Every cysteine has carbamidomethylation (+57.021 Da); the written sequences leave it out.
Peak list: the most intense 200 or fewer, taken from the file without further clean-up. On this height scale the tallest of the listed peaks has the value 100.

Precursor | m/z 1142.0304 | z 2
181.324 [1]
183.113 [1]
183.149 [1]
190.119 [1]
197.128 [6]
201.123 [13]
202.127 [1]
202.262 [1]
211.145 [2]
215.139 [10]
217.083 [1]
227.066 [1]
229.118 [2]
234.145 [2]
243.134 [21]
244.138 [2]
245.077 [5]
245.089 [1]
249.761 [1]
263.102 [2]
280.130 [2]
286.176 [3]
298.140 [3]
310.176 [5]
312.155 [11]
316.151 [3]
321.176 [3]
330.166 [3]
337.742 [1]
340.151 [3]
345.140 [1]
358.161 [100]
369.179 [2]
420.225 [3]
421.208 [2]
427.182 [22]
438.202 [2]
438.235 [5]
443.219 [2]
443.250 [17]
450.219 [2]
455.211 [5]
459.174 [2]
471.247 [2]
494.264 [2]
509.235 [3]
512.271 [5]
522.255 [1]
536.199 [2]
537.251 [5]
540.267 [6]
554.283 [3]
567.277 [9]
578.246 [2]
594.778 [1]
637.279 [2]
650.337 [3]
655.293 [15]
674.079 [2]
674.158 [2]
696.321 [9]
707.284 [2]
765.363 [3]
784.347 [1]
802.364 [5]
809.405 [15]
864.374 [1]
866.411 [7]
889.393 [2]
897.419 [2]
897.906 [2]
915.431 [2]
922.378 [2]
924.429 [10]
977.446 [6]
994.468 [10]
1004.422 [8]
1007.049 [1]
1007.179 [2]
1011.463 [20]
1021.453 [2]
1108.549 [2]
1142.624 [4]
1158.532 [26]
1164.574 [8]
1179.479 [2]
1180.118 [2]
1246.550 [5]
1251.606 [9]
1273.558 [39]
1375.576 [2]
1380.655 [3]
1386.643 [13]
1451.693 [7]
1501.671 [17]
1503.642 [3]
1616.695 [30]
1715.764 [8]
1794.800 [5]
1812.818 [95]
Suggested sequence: LEDIPVDDIDFSDLEEQYK, high, 99%
Modifications: none
Elemental formula: C101H151N21O39
Calculated mass: 2282.0478 Da
Mass error: -0.7 ppm
Share of listed intensity explained: 78%
Cleavages seen: 16 of 18
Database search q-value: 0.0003
Protein's organism: Saccharomyces cerevisiae
Neutral mass: 2282.046 Da
Residues whose order the peaks leave open: L1-E2, Y18-K19
Peak annotations:
ion	m/z
b3	358.161
y15	1812.818
y10	1273.558
y13	1616.695
y9	1158.532
int PVDD	427.182
b2	243.134
y8	1011.463
a4	443.250
y12	1501.671
int PVDDID	655.293
y6	809.405
int DI-CO	201.123
y11	1386.643
int PVD	312.155
y7	924.429
a2	215.139
y4	567.277
y5	696.321
y14	1715.764
int PV	197.128
int PVDDI	540.267
int EDIP	455.211
y15-H2O	1794.800
y2	310.176
y3	438.235
int ED	245.077
int SDL	316.151
b3-H2O	340.151
a3	330.166
int SDL-H2O	298.140
y3-H2O	420.225
int DI	229.118
y3-NH3	421.208
y10^2	637.279
int DDID	459.174
b4	471.247
y15-H2O^2	897.906
b2 13C	244.138
int DF	263.102
b8	897.419
int IP	211.145
int DI-CO 13C	202.127
int IP-CO	183.149
int ED-H2O	227.066
int ED-CO	217.083

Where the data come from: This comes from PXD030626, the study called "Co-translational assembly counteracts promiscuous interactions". Source species: Saccharomyces cerevisiae. Experimental condition: material: affinity pull-down eluate. Proteolytic enzyme: trypsin. Acquisition instrument: Orbitrap Fusion Lumos. Processing: isotope clusters collapsed and converted to charge 1; other peaks left as measured.